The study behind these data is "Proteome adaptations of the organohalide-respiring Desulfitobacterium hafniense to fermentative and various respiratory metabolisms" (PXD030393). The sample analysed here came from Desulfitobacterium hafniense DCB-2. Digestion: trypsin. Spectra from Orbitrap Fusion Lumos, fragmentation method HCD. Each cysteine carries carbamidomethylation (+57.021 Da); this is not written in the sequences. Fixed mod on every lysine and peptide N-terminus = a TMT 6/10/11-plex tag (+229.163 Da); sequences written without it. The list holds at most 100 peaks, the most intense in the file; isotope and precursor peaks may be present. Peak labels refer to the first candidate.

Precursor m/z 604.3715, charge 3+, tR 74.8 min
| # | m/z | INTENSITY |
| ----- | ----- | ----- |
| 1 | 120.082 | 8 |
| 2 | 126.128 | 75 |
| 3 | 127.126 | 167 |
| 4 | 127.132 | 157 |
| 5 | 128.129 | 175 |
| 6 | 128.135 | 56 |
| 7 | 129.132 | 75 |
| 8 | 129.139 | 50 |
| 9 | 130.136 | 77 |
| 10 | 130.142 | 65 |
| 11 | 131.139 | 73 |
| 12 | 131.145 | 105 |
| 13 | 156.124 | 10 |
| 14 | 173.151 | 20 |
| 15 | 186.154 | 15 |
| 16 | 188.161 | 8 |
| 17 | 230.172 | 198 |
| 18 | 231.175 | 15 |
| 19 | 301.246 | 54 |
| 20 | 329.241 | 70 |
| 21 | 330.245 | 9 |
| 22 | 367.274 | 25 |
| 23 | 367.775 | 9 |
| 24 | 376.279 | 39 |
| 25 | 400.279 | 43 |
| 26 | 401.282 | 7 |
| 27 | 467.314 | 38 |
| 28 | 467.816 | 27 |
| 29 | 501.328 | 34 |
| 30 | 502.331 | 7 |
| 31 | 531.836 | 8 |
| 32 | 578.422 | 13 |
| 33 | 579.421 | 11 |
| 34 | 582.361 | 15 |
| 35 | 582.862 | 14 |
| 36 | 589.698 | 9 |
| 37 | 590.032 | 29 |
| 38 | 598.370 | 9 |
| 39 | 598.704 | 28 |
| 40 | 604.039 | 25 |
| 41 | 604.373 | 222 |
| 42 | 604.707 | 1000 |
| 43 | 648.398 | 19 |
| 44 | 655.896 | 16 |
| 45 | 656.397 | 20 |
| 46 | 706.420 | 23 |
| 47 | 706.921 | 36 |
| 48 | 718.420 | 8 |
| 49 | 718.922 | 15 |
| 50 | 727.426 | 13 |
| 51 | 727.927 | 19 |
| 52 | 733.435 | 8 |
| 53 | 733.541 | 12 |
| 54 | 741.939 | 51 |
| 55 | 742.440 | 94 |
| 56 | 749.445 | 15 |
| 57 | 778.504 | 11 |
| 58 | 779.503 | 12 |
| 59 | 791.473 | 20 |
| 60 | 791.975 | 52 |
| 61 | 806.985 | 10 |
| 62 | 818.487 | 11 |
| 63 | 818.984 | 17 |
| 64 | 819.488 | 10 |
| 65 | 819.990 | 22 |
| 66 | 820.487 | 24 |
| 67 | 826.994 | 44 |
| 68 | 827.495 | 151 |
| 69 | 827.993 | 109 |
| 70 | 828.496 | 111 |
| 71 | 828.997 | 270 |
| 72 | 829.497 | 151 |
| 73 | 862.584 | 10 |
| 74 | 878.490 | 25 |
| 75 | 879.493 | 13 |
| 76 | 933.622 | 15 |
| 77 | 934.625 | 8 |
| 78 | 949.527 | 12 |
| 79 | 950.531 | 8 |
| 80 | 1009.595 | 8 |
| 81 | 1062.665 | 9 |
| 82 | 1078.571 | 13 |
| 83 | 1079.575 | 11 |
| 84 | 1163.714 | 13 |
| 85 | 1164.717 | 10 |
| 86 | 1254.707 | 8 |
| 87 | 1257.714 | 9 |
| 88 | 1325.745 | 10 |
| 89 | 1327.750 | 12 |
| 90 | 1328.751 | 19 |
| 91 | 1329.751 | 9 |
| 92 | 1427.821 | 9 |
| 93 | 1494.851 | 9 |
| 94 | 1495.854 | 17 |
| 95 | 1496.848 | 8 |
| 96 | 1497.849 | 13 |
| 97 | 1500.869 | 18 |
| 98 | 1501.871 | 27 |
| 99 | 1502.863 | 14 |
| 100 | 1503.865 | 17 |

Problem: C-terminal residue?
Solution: Lysine (K)

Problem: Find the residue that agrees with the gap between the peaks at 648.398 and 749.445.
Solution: Spacing 101.047 -> threonine (T), residue mass 101.048.

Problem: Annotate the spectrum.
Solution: 376.28 -> y1; 733.54 -> y2; 367.27 -> y2^2; 862.58 -> y3; 933.62 -> y4; 467.31 -> y4^2; 1062.67 -> y5; 531.84 -> y5^2; 1163.71 -> y6; 582.36 -> y6^2; 655.90 -> y7^2; 706.42 -> y8^2; 741.94 -> y9^2; 329.24 -> b1; 400.28 -> b2; 501.33 -> b3; 648.40 -> b4; 749.45 -> b5; 878.49 -> b6; 949.53 -> b7; 1078.57 -> b8; 718.42 -> b9^2; 301.25 -> a1; 598.37 -> prec-H2O^3; 604.37 -> prec^3; 120.08 -> immonium F; 230.17 -> intact tag; 126.13 -> reporter; 127.13 -> reporter; 127.13 -> reporter; 128.13 -> reporter; 128.14 -> reporter; 129.13 -> reporter; 129.14 -> reporter; 130.14 -> reporter; 130.14 -> reporter; 131.14 -> reporter; 131.15 -> reporter; 231.18 -> intact tag 13C; 330.25 -> b1 13C; 367.78 -> y2^2 13C; 401.28 -> b2 13C; 467.82 -> y4^2 13C; 502.33 -> b3 13C; 582.86 -> y6^2 13C; 656.40 -> y7^2 13C; 706.92 -> y8^2 13C; 879.49 -> b6 13C; 934.63 -> y4 13C; 950.53 -> b7 13C; 1079.58 -> b8 13C; 1164.72 -> y6 13C

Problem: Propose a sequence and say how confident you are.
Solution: VATFTEAEKK (prob. 99%)